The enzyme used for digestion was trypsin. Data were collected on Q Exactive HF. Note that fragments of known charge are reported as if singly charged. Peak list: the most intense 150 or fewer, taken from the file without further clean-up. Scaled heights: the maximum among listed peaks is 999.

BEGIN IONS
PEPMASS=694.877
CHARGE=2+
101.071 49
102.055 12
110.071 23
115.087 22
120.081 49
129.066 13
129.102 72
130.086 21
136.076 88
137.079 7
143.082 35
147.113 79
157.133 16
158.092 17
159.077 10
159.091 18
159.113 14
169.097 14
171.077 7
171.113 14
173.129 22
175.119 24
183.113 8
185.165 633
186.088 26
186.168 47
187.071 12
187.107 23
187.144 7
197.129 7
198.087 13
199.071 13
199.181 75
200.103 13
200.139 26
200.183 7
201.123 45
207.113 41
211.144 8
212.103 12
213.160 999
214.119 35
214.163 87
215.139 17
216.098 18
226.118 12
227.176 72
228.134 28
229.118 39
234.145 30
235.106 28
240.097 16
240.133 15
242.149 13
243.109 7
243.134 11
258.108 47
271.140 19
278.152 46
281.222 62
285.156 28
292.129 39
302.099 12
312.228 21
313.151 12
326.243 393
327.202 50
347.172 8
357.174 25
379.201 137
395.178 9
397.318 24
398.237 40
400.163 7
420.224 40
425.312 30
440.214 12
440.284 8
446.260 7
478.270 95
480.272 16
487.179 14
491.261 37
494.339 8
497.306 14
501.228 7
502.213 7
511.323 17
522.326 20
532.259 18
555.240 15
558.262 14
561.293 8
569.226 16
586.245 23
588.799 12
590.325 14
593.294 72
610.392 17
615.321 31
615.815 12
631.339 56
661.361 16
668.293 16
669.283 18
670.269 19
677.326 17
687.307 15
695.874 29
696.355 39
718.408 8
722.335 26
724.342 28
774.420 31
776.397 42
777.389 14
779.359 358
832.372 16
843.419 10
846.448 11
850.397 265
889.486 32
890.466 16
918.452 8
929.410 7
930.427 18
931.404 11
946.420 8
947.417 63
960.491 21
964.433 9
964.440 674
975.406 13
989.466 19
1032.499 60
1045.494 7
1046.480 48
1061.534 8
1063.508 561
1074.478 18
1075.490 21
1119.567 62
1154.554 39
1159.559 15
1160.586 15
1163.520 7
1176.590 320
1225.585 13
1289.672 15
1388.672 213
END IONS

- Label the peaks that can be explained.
  213.160: b2, 964.440: y9, 185.165: a2, 1063.508: y10, 326.243: b3, 779.359: y7, 1176.590: y11, 850.397: y8, 379.201: y3, 478.270: y4, 214.163: b2+i, 147.113: y1, 199.181: internal-LI-CO, 227.176: internal-LI, 129.102: y1-H2O, 593.294: y5, 947.417: y9-NH3, 327.202: internal-IVN, 101.071: internal-AG-CO, 1046.480: y10-NH3, 258.108: internal-AGE, 186.168: a2+i, 278.152: y2, 201.123: internal-VT, 398.237: internal-IVNA, 214.119: internal-VN, 425.312: b4, 285.156: internal-VNA, 186.088: internal-NA, 722.335: y6, 397.318: a4, 173.129: internal-VT-CO, 130.086: y1-NH3, 522.326: b5-NH3, 532.259: y10(2+), 158.092: internal-NA-CO, 610.392: b6, 240.097: internal-AGE-H2O, 1159.559: y11-NH3, 1289.672: y12, 129.066: internal-AG, 102.055: immonium E, 302.099: internal-GED, 187.071: internal-GE, 588.799: y11(2+), 159.077: internal-GE-CO, 440.284: internal-LIVN, 946.420: y9-H2O, 183.113: internal-VT-H2O, 1045.494: y10-H2O, 200.183: internal-LI-CO+i, 243.109: internal-NAG

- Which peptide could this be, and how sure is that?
  VLIVNAGEDVTMK (0.99)

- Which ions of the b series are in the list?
  b2, b3, b4 and b6.

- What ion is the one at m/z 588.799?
  The identity of the m/z 588.799 peak is y11(2+): the last 11 residues (IVNAGEDVTMK), charge 2+.

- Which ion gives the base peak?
  m/z 213.160 corresponds to b2, i.e. the first 2 residues (VL), charge 1+.

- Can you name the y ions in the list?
  y1, y2, y3, y4, y5, y6, y7, y8, y9, y10, y11 and y12.